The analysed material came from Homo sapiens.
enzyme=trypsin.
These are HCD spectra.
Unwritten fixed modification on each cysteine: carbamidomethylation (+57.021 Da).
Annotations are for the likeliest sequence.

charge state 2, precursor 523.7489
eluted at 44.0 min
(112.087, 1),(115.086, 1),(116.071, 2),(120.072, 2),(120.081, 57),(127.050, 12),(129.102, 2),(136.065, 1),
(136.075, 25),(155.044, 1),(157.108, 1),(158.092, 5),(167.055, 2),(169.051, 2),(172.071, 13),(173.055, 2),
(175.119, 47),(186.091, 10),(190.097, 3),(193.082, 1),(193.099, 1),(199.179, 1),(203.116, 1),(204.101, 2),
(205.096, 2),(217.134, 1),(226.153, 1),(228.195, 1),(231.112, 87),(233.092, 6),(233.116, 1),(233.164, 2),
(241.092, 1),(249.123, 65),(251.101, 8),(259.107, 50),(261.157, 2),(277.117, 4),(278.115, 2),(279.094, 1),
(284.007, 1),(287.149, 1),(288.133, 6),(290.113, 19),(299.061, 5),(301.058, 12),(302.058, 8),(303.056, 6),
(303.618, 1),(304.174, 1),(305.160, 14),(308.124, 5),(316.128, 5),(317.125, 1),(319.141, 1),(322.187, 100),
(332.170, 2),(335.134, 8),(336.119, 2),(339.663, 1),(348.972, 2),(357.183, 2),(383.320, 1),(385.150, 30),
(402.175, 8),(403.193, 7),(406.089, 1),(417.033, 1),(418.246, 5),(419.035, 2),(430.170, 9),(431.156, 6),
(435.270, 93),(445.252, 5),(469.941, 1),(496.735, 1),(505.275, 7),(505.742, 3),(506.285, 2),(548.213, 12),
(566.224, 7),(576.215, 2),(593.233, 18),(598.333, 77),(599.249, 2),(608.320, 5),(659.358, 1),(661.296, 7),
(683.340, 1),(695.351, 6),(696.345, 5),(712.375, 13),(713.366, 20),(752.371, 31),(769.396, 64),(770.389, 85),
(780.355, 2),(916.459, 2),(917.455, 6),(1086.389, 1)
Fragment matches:
112.09	imm. R-NH3
120.08	imm. F
136.08	imm. Y
157.11	y1-H2O
158.09	y1-NH3
173.06	internal GN[+0.9840]
175.12	y1
205.10	internal FG
233.16	internal LF-CO
249.12	a2
259.11	b2-H2O
261.16	internal LF
277.12	b2
304.17	y2-H2O
305.16	y2-NH3
316.13	b3-H2O
322.19	y2
336.12	internal GN[+0.9840]Y
357.18	y5++
418.25	y3-NH3
431.16	b4-H2O
435.27	y3
598.33	y4
713.37	y5
770.39	y6
917.46	y7
Proposed sequence: EFGN[+0.9840]YLFR (moderate) / EFGNYLFR at M+1 (very low)
Species: Homo sapiens | Measured neutral mass: 1045.483 Da